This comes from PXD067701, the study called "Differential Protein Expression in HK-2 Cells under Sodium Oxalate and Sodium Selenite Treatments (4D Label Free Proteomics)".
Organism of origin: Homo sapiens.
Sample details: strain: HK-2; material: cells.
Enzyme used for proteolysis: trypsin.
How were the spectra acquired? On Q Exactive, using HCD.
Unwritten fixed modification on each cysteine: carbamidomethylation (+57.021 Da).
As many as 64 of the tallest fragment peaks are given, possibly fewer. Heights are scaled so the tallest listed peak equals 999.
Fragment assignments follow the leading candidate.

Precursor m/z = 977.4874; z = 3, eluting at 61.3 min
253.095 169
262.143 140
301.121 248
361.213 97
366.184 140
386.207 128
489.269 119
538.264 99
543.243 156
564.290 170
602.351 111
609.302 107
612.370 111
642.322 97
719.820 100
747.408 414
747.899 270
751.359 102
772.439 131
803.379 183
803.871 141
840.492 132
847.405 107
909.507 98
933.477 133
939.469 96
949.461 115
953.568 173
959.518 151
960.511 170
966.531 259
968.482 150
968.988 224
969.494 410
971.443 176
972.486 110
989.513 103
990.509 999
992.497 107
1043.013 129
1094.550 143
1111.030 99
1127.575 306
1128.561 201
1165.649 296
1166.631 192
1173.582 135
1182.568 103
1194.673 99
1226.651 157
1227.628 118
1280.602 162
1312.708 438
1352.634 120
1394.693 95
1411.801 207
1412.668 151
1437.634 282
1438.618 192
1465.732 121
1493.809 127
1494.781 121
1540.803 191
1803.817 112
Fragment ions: y(9) 990.509 | y(10) 1127.575 | y(10) 2+ 564.290 | y(11) 1226.651 | y(14) 1493.809 | y(14) 2+ 747.408 | y(18) 2+ 949.461 | y(20) 2+ 1111.030 | b(2) 253.095 | b(3) 366.184 | b(5) 538.264 | b(6) 609.302 | b(8) 847.405 | b(13) 1437.634 | b(15) 2+ 803.379 | b(17) 1803.817 | y(9)-H2O 972.486
Peptide: DHLTAATHWASMDPAVVHPELNGAAYR
Conf.: 90%
Mods: none
Calculated monoisotopic mass: 2929.3930 Da
Precursor mass error: +16.2 ppm
Intensity explained: 33%
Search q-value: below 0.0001
Protein match: C-terminal-binding protein 1 (CTBP1, Q13363)
Taxon: Homo sapiens
Measured neutral mass: 2929.440 Da
Probably co-isolated: ADNIEVFAQGHGIIQVDK/2 at m/z 977.52, with y(2) 262.143 | y(3) 361.213 | y(4) 489.269 | b(5) 543.243 | y(11) 1165.649 | b(11) 1182.568 | y(12) 1312.708